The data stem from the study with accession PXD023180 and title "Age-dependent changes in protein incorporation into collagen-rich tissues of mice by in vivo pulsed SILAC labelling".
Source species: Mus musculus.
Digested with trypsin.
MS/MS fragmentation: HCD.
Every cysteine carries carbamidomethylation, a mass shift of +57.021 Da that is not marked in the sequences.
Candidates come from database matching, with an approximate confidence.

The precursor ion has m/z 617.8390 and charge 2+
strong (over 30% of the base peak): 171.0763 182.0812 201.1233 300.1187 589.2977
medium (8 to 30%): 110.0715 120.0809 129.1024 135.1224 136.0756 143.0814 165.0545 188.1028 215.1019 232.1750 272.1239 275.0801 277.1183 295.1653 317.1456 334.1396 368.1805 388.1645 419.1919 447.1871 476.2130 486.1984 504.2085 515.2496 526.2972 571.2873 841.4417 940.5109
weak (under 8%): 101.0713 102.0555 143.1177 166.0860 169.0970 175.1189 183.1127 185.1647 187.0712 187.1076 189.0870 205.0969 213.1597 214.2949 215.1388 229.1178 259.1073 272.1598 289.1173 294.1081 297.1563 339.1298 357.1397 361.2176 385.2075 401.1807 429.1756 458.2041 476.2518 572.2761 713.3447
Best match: VKLDQAGEVLY (0.70)
Precursor neutral mass: 1233.663 Da
Annotation: imm. Q at 101.0713, imm. E at 102.0555, imm. Y at 136.0756, y1 at 182.0812, y2 at 295.1653, b8 at 841.4417, b9 at 940.5109